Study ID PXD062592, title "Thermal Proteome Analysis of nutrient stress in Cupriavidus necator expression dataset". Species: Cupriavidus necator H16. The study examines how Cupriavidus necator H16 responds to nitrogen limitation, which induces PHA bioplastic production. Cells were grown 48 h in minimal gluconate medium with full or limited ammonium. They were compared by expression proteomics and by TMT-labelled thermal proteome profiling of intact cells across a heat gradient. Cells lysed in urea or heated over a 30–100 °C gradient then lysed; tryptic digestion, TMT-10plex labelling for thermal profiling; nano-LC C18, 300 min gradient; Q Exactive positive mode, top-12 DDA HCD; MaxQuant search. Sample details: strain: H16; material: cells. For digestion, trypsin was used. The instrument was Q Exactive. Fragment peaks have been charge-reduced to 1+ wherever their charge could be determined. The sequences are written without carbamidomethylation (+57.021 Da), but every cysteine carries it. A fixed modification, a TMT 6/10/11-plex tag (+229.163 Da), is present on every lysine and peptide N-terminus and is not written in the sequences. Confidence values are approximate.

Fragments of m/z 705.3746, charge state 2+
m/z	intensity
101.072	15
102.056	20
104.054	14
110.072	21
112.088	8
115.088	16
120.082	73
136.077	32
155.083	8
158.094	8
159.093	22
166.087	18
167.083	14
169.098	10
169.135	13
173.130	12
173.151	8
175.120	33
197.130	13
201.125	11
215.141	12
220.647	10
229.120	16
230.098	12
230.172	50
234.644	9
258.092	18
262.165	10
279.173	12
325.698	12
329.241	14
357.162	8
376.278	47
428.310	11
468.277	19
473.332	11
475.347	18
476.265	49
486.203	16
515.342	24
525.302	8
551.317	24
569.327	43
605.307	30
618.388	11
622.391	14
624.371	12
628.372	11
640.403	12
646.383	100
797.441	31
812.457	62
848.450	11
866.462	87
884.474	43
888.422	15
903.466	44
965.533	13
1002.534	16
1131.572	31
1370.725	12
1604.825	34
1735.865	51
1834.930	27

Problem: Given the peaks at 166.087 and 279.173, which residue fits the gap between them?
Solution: The match is leucine or isoleucine (L/I): gap 113.086, residue mass 113.084.

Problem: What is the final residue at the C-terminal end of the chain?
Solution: F (phenylalanine).

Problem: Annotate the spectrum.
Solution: 166.087 [y1], 279.173 [y2], 329.241 [b1], 428.310 [b2], 515.342 [b3], 646.383 [b4], 903.466 [b6], 1002.534 [b7], 1131.572 [b8], 628.372 [b4-H2O], 618.388 [a4], 357.162 [PCV internal], 486.203 [PCVE internal], 102.056 [immonium E], 104.054 [immonium M], 120.082 [immonium F], 230.172 [intact tag]

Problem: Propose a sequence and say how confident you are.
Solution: {"VVSMPCVELF": 0.99}

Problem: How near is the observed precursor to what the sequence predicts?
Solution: Theoretical m/z 705.3721; mass error +3.5 ppm.

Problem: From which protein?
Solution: Transketolase, chromosomal (cbbTC, P21725), residues 585 to 594 (other genes whose proteins hold it: 1).